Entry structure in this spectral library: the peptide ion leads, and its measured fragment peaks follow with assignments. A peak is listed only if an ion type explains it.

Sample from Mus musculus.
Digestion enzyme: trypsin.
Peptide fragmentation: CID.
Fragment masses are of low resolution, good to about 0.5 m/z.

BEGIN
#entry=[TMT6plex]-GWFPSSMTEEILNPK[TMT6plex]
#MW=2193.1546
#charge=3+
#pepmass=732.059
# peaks
376.21 6 (y1)
473.16 100 (y2)
474.23 19 (y2 13C)
562.26 3 (b8++)
587.24 38 (y3)
588.27 8 (y3 13C)
617.62 7 (b9-H2O++)
620.13 18 (b3)
621.25 4 (b3 13C)
626.78 3 (b9++)
683.29 3 (y4-NH3)
684.16 1 (y4-NH3 13C)
691.37 37 (b10++)
695.91 2 (y10++)
700.24 16 (y4)
701.26 4 (y4 13C)
717.14 3 (b4)
726.18 14 (precursor-H2O+++)
738.80 4 (b11-H2O++)
747.83 100 (b11++)
804.81 48 (b12++)
861.49 21 (y13++ or b13++)
909.89 3 (b14++)
1022.22 6 (b7)
1023.28 2 (b7 13C)
1123.25 3 (b8)
1252.36 3 (b9)
1381.40 5 (b10)
1382.41 3 (b10 13C)
END
Probability: 99%

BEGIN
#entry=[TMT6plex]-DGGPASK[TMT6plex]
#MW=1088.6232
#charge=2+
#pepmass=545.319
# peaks
345.14 69 (b1)
358.20 49 (y1-H2O)
374.13 3 (a2)
376.22 67 (y1)
377.27 2 (y1 13C)
402.11 19 (b2)
459.08 37 (b3)
460.02 4 (b3 13C)
463.21 27 (y2)
536.13 80 (precursor-H2O++)
627.12 15 (b5)
631.18 43 (y4)
632.19 6 (y4 13C)
688.17 21 (y5)
689.28 3 (y5 13C)
714.18 51 (b6)
715.22 17 (b6 13C)
745.33 100 (y6)
END
Probability: 99%

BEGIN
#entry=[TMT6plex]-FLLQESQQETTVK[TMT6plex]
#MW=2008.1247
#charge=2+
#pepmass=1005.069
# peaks
349.32 5 (a1)
376.33 46 (y1)
377.26 19 (b1)
462.35 5 (a2)
475.37 17 (y2)
490.35 39 (b2)
576.38 22 (y3)
603.35 39 (b3)
604.24 4 (b3 13C)
677.41 33 (y4)
678.42 3 (y4 13C)
703.50 6 (a4)
731.42 35 (b4)
732.45 5 (b4 13C)
806.41 27 (y5)
832.41 6 (a5)
860.45 66 (b5)
861.53 7 (b5 13C)
917.46 6 (y6-NH3)
934.67 27 (y6)
947.51 23 (b6)
948.57 5 (b6 13C)
996.30 100 (precursor-H2O++)
1044.52 4 (y7-H2O)
1057.56 7 (b7-H2O)
1062.59 12 (y7)
1075.53 21 (b7)
1149.60 56 (y8)
1150.68 7 (y8 13C)
1203.72 19 (b8)
1204.78 5 (b8 13C)
1260.55 3 (y9-H2O)
1278.55 24 (y9)
1332.76 36 (b9)
1388.67 4 (y10-H2O)
1389.77 16 (y10-NH3)
1406.78 41 (y10)
1407.86 6 (y10 13C)
1433.74 20 (b10)
1516.88 9 (b11-H2O)
1519.81 26 (y11)
1534.82 14 (b11)
1615.84 35 (b12-H2O or y12-NH3)
1632.83 17 (y12)
1633.86 29 (b12)
1634.85 7 (b12 13C)
END
Probability: 99%

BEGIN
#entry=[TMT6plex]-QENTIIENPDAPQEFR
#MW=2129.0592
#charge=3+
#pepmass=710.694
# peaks
322.23 10 (y2)
338.80 9 (y5++)
408.21 21 (b5++)
451.15 6 (y3)
464.80 63 (b6++)
471.36 20 (y8-H2O++)
480.32 74 (y8++)
529.33 54 (b7++)
537.38 41 (y9++)
579.15 5 (y4)
586.40 27 (b8++)
601.89 23 (y10++)
658.32 31 (y11++)
676.12 64 (y5)
692.37 17 (b10++)
702.03 40 (b4)
703.18 4 (b4 13C)
704.86 23 (precursor-H2O+++)
728.12 29 (b11++)
747.29 25 (y6)
748.28 7 (y6 13C)
756.74 16 (y13-NH3++ or y13-H2O++)
798.40 4 (b5-NH3)
815.29 93 (b5)
862.42 14 (y7)
928.59 56 (b6)
959.34 100 (y8)
960.36 19 (y8 13C)
1057.66 34 (b7)
1073.30 19 (y9)
1074.41 8 (y9 13C)
1171.55 31 (b8)
1172.72 19 (b8 13C)
1202.40 9 (y10)
1454.63 4 (b11)
END
Probability: 99%